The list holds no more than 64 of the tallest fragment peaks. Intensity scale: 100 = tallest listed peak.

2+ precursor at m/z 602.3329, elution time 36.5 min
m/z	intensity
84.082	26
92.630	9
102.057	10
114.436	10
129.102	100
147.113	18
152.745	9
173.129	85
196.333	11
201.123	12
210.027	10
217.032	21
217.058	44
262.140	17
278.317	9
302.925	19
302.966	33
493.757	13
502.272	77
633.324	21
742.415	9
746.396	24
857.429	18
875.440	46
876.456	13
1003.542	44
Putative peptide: TVKELGNSLDK
Certainty: 99%
Chemical formula: C51H90N14O19
Mass error: +0.5 ppm
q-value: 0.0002
From protein: U4/U6 small nuclear ribonucleoprotein Prp31 (PRPF31, Q8WWY3)
Neutral mass: 1202.651 Da
Assigned peaks:
84.082: imm. K-NH3
129.102: y(1)-H2O
147.113: y(1)
173.129: a(2)
201.123: b(2)
262.140: y(2)
493.757: y(9)-NH3²⁺
502.272: y(9)²⁺
633.324: y(6)
742.415: b(7)
746.396: y(7)
857.429: y(8)-H2O
875.440: y(8)
1003.542: y(9)

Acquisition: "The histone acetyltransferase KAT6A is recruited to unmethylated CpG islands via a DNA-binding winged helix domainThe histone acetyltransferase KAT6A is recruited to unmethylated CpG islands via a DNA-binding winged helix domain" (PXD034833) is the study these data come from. The sample was taken from Homo sapiens. Experimental condition: strain: HEK293; material: cells; extract: FLAG immunoprecipitation. Proteins were digested with trypsin. Peptides were fragmented with HCD and the spectra were recorded on Q Exactive HF.